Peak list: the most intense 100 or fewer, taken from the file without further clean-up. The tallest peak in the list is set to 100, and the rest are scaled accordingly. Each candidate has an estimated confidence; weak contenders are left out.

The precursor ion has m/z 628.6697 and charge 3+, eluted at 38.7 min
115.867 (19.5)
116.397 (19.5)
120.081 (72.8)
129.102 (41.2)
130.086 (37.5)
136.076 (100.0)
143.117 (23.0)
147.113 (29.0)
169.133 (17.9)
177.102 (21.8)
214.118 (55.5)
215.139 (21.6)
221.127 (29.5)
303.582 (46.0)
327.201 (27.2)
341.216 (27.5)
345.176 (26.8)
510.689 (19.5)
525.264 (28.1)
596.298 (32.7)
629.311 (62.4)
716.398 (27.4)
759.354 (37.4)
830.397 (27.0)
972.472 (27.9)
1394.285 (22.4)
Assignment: VNLLFEPVAAAYAYQSK
Match probability: 99%
Modifications: none
Chemical formula: C89H134N20O25
Mass error: +2.3 ppm
Share of listed intensity explained: 66%
From protein: Chaperone DnaK (H312_03534, A0A059EWH9)
Location: 198-214
Organism: Anncaliia algerae
What each peak is: 120.081 = imm F, 129.102 = y1-18, 130.086 = y1-17, 136.076 = imm Y, 147.113 = y1, 214.118 = b2, 327.201 = b3, 341.216 = internal NLL, 345.176 = y3-17, 525.264 = y4, 596.298 = y5, 716.398 = b6, 759.354 = y6, 830.397 = y7, 972.472 = y9

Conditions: The sample analysed here came from Anncaliia algerae. The sample: material: purified polar tubes from germinated spores; extract: total extract: 2.5% SDS with 100 mM DTT. Enzymatic digestion was performed using trypsin. Fragmentation was carried out by HCD, with Q Exactive HF as the instrument.